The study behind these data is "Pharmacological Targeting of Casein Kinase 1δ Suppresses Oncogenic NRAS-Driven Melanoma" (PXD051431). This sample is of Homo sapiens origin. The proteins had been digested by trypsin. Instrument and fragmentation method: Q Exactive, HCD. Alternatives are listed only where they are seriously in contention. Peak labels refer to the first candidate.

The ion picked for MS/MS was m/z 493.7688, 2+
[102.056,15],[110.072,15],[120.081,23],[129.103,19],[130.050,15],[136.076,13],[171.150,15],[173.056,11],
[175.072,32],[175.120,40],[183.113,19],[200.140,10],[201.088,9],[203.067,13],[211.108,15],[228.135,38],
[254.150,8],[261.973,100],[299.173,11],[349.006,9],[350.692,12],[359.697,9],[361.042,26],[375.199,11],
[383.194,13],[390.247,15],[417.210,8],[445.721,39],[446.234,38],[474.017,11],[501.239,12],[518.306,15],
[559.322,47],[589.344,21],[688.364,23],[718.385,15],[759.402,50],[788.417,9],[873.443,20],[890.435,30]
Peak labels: 175.120: y1 +R, 375.199: y3 +AE, 446.234: y4 +A, 559.322: y5 +L, 688.364: y6 +E, 759.402: y7 +A, 873.443: y8 +N, 228.135: b2 +LN, 299.173: b3 +A, 211.108: b2-NH3, 200.140: a2, 102.056: E immonium
Putative peptide: LNAELAAER, near certain, 99%
Mods: none
Elemental formula: C41H71N13O15
Monoisotopic mass: 985.5193 Da
Mass error: +3.8 ppm
Backbone bonds with an ion: 7 of 8
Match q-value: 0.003
Species: Homo sapiens
Precursor neutral mass: 985.523 Da
Stretches of unproven order: A7-E8